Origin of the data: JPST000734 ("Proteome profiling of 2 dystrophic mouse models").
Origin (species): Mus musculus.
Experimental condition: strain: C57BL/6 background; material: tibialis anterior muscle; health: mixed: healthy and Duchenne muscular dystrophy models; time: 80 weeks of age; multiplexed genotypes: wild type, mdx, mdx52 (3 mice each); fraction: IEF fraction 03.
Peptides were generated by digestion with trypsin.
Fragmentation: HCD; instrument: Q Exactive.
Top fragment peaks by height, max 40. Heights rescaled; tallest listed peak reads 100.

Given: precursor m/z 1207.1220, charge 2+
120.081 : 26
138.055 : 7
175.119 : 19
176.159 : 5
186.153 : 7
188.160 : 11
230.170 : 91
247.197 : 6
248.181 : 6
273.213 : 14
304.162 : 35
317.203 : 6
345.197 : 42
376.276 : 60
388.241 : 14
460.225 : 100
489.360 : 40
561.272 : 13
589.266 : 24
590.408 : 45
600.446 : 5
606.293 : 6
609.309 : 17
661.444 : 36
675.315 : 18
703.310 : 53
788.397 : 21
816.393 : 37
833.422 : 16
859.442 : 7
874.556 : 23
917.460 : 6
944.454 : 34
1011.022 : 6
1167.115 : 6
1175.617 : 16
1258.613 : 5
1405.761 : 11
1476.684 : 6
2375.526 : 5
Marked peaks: 376.28 = y(1); 489.36 = y(2); 590.41 = y(3); 661.44 = y(4); 874.56 = y(6); 345.20 = b(1); 460.23 = b(2); 589.27 = b(3); 703.31 = b(4); 816.39 = b(5); 944.45 = b(6); 317.20 = a(1); 561.27 = a(3); 675.32 = a(4); 788.40 = a(5); 120.08 = immonium F; 230.17 = cleaved tag
Likeliest peptide: [TMT6plex]-DDENLQM[Oxidation]SFVDNVATLK[TMT6plex], 99%
Explained intensity: 74% | Bonds covered: 11 of 16 | Measured neutral mass: 2412.229 Da | Residues whose order the peaks leave open: M7-D11, N12-V13